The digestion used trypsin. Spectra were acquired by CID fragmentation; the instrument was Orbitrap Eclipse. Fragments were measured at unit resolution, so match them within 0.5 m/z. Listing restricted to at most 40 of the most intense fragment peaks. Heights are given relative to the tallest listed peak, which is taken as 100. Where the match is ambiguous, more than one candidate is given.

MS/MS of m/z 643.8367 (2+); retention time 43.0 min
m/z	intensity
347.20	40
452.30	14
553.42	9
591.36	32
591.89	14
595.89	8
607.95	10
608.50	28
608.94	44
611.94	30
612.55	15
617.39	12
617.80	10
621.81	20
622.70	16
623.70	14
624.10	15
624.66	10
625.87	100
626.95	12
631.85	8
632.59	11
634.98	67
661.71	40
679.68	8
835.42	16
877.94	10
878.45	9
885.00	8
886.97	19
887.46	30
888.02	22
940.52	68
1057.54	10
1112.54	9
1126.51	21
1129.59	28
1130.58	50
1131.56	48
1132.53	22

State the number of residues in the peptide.
It has 9 residues.

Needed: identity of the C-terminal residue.
That is arginine (R).

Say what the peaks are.
347.20 (y3), 835.42 (y8), 452.30 (b1), 553.42 (b2), 940.52 (b6), 1112.54 (b8), 634.98 (parent-18^2)

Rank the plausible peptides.
[TMTpro]-FTQSGDTAR
Certainty: 0.95